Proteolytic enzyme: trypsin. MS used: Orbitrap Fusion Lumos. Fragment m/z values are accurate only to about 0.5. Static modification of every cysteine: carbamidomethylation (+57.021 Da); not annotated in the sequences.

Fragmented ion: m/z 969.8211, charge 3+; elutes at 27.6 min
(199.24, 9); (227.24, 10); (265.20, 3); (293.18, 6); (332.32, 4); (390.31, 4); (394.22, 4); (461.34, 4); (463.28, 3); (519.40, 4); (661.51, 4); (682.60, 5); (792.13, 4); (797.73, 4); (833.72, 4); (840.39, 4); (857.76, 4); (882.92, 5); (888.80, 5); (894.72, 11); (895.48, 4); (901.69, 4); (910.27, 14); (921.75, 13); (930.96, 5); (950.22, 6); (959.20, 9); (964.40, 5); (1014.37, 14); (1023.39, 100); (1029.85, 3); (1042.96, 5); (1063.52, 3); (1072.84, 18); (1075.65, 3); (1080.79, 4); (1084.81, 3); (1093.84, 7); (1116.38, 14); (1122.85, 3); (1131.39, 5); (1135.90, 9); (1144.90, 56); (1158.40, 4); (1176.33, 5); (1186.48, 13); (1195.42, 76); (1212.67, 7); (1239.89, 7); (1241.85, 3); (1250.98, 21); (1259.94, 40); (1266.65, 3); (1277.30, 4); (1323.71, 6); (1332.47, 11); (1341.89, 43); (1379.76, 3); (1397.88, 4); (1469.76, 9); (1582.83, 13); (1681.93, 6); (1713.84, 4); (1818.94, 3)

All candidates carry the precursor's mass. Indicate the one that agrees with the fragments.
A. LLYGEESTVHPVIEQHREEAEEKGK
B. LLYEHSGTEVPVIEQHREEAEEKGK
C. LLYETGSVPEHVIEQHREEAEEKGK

Which one? C, LLYETGSVPEHVIEQHREEAEEKGK.

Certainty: high
Fragment ions: 199.24: a2+, 227.24: b2+, 332.32: y3+, 390.31: b3+, 461.34: y4+, 519.40: b4+, 661.51: y6+, 682.60: y17+++, 792.13: y13++, 894.72: y23+++, 910.27: y15++, 1014.37: y17-H2O++ or y17-NH3++, 1023.39: y17++, 1072.84: y18++, 1075.65: y9+, 1116.38: y19++, 1135.90: y20-H2O++, 1144.90: y20++, 1186.48: y21-H2O++ or y21-NH3++, 1195.42: y21++, 1212.67: y10+, 1250.98: y22-H2O++ or y22-NH3++, 1259.94: y22++, 1323.71: y11-NH3+, 1332.47: y23-H2O++, 1397.88: y24++, 1469.76: y12+, 1582.83: y13+, 1681.93: y14+, 1818.94: y15+